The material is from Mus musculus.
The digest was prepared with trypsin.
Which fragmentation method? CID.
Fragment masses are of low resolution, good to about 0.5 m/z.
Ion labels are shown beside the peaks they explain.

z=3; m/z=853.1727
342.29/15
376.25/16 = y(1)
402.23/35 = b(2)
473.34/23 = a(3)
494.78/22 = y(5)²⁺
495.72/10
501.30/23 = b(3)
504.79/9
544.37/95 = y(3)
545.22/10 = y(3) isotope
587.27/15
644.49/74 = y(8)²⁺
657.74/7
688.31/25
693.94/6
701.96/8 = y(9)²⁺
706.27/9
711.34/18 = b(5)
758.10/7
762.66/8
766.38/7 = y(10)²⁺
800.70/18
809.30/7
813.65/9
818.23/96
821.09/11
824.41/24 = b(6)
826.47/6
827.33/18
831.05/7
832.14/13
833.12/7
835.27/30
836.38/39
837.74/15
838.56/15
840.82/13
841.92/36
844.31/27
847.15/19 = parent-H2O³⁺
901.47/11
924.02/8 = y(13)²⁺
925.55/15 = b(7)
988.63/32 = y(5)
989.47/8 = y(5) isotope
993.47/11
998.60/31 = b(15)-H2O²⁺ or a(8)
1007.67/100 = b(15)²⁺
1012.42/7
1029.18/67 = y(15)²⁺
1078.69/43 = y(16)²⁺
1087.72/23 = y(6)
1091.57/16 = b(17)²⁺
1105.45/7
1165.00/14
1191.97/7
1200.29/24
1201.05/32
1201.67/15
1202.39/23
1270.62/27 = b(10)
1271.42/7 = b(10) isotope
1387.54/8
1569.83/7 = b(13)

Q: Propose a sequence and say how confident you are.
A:
* (+229.16)-GDVPILTTEDSIVSK(+229.16)PAK(+229.16) (very high, 99%)